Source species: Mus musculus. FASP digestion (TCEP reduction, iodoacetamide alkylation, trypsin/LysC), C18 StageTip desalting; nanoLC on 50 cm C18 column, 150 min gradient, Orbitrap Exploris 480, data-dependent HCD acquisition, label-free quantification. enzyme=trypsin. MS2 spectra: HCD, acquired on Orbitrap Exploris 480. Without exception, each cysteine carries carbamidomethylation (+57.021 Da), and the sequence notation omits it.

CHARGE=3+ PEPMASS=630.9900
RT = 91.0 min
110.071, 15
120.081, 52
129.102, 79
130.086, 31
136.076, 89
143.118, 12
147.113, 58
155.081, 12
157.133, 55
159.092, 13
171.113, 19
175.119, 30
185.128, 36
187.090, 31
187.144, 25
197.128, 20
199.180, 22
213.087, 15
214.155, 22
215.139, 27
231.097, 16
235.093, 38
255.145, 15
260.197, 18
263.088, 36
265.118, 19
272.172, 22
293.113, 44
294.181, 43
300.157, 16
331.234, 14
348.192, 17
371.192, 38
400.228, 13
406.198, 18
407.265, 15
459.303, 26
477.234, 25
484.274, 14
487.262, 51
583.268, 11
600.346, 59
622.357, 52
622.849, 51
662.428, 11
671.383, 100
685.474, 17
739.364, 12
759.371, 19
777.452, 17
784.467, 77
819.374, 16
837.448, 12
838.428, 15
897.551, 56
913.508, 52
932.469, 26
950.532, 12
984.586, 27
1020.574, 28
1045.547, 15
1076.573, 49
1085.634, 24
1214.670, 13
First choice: MMLATEETSPDLIGVKR (0.90)
Error: -5.8 ppm; Matched intensity: 14%; Backbone bonds with an ion: 8 of 16; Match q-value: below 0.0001; Protein's organism: Mus musculus; Measured neutral mass: 1889.948 Da; Order taken from the database: L3-E6, P10-D11, G14-K16
Ions assigned:
y1 +R: 175.119
y4 +GVK: 459.303
y6 +LI: 685.474
y8 +PD: 897.551
y9 +S: 984.586
y10 +T: 1085.634
y11 +E: 1214.670
b2 +MM: 263.088
a2: 235.093
Probably mixed in: AIYELAISQPR (2+, m/z 630.85): b2 185.128, y2 272.172, b3 348.192, y3 400.228, b4 477.234, y4 487.262, y5 600.346, y6 671.383, y7 784.467, y8 913.508, y9 1076.573